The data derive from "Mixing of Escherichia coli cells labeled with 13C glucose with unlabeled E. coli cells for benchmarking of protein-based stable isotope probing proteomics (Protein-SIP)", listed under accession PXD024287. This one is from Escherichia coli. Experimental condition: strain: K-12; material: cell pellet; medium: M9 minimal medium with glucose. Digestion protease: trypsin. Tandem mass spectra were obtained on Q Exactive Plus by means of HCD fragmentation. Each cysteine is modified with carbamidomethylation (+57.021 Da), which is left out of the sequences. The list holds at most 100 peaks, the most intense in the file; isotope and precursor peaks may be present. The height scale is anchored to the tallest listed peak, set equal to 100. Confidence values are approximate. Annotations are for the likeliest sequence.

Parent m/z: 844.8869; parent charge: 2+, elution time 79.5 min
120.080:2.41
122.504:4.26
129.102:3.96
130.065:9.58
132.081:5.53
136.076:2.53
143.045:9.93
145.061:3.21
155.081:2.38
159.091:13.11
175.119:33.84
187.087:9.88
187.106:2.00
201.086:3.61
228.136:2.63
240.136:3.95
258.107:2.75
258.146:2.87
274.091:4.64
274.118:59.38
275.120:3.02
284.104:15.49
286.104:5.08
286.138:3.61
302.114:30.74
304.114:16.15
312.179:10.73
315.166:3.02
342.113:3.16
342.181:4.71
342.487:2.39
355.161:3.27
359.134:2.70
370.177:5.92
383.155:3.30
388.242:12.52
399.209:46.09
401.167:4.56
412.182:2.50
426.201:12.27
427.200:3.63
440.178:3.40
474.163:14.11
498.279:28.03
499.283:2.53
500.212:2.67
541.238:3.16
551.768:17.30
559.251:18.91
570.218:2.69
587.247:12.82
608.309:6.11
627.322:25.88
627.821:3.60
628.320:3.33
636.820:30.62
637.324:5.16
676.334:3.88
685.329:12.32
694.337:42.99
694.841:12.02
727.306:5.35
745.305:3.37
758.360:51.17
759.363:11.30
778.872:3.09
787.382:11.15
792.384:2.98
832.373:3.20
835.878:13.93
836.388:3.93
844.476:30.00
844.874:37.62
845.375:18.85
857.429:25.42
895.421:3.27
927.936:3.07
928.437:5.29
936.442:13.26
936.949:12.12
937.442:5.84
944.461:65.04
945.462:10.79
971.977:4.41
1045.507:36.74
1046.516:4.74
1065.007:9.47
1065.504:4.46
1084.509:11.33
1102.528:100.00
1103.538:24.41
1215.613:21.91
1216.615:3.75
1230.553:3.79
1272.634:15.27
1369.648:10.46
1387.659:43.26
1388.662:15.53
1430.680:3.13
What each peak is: y1 +R at 175.119, y2 +H at 312.179, y3 +S at 399.209, y4 +V at 498.279, y5 +E at 627.322, y6 +M at 758.360, y7 +V at 857.429, y8 +S at 944.461, y9 +T at 1045.507, y10 +G at 1102.528, y10 2+ at 551.768, y11 +L at 1215.613, y11 2+ at 608.309, y12 +G at 1272.634, y12 2+ at 636.820, y13 +N[Deamidated] at 1387.659, y13 2+ at 694.337, y14 2+ +W at 787.382, b2 +DW at 302.114, b4 +N[Deamidated]G at 474.163, b5 +L at 587.247, y10-H2O at 1084.509, y13-H2O at 1369.648, y13-H2O 2+ at 685.329, b2-H2O at 284.104, b5-NH3 at 570.218, b7-H2O at 727.306, a2 at 274.118, a5 at 559.251, precursor-H2O 2+ at 835.878, internal SV at 187.106, internal GLG at 228.136, internal N[Deamidated]GL at 286.138, internal WN[Deamidated]G at 359.134, immonium W at 159.091, a2 13C at 275.120, y4 13C at 499.283, y5 13C at 628.320, y12 2+ 13C at 637.324, y13 2+ 13C at 694.841, y6 13C at 759.363, y8 13C at 945.462, y9 13C at 1046.516, y10 13C at 1103.538, y11 13C at 1216.615, y13 13C at 1388.662
Best candidate: DWN[Deamidated]GLGTSVMEVSHR (99%)
Modifications: deamidation on N3
Molecular formula: C71H109N21O25S
Precursor mass error: -1.9 ppm
Share of listed intensity explained: 73%
Cleavages seen: 14 of 14
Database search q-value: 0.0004
Protein's organism: Escherichia coli
Neutral mass: 1687.759 Da
Order taken from the database: none